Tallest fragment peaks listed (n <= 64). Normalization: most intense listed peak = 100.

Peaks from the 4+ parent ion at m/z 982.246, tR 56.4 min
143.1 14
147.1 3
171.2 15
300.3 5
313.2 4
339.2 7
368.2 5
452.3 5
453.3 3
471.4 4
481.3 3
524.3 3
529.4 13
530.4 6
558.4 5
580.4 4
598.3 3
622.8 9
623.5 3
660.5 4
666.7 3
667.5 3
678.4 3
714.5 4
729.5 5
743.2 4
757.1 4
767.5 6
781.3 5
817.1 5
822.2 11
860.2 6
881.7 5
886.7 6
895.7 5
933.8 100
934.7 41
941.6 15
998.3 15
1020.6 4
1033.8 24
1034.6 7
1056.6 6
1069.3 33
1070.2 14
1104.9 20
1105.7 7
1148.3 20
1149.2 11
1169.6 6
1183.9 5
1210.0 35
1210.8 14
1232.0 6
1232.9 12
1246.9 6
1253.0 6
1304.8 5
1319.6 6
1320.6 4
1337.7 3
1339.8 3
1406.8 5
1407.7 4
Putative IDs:
  AVEPSEVQHVTAASGPASAAAEPPSTGKEIDPDSIPTAIK (firm)
Formula: C169H273N45O62; Intensity explained: 61%; From protein: Serine/Arginine-related protein 53 (Rsrc1, Q9DBU6); Residues: 254-293; Measured neutral mass: 3924.955 Da
Assignments:
y1 147.1
y5 529.4
y7 729.5
y9 941.6
y9^2+ 471.4
y10 1056.6
y11 1169.6
y18^2+ 933.8
y19^2+ 998.3
y20^2+ 1033.8
y21^2+ 1069.3
y22^2+ 1104.9
y23^2+ 1148.3
y24^2+ 1183.9
y28^2+ 1339.8
y37^3+ 1210.0
b2 171.2
b3 300.3
b13 1319.6
b13^2+ 660.5
b14 1406.8
b19^2+ 895.7
a2 143.1
y25^3+ or b8-H2O 822.2
y5 isotope 530.4
b13 isotope 1320.6
b14 isotope 1407.7

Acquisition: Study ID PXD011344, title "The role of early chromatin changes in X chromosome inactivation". The biological material was derived from Mus musculus. The study examines the order of chromatin and transcription changes during X chromosome loss of activity, induced by doxycycline-driven Xist expression in female mouse embryonic stem cells. To find HDAC3 interaction partners, anti-FLAG immunoprecipitations from endogenously 3xFLAG-tagged HDAC3 cells were compared with untagged parental cells by label-free mass spectrometry, in five replicates each. Recorded for this sample: strain: TX1072 female embryonic stem cell line or derived clone; material: embryonic stem cell nuclear extract; extract: anti-FLAG immunoprecipitation, on-bead digest. The protein sample was treated with trypsin for digestion. Instrument: Orbitrap Fusion (fragmentation by HCD). Fragment masses are of low resolution, good to about 0.5 m/z.